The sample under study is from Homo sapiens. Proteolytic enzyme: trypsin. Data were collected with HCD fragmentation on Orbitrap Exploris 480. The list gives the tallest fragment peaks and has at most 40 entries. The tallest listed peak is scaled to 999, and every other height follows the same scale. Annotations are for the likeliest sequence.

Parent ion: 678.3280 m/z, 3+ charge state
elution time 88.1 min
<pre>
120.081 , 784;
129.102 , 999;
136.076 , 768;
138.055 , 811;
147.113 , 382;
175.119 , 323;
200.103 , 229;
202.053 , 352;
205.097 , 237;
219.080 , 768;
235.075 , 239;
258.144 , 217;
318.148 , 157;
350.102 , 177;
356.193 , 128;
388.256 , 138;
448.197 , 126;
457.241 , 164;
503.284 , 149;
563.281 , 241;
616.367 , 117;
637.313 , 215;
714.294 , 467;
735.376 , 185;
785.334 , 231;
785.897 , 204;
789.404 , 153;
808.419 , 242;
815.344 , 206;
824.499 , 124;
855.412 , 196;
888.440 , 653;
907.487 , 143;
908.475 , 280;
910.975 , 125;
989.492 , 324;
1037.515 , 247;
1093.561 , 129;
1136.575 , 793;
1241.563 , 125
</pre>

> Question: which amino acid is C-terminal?
Residue: arginine (R).

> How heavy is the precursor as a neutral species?
2031.962 Da, the result of (m/z minus 1.00728) times 3.

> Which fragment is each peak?
y1 (175.119), y5 (563.281), y8 (888.440), y9 (989.492), y11++ (637.313), y13++ (735.376), y14++ (785.897), b2 (235.075), b3 (350.102), F immonium (120.081)

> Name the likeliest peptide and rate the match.
M(ox)SDLTPVHFTPLDSSVDR
Reliability: high

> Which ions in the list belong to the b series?
b2 and b3.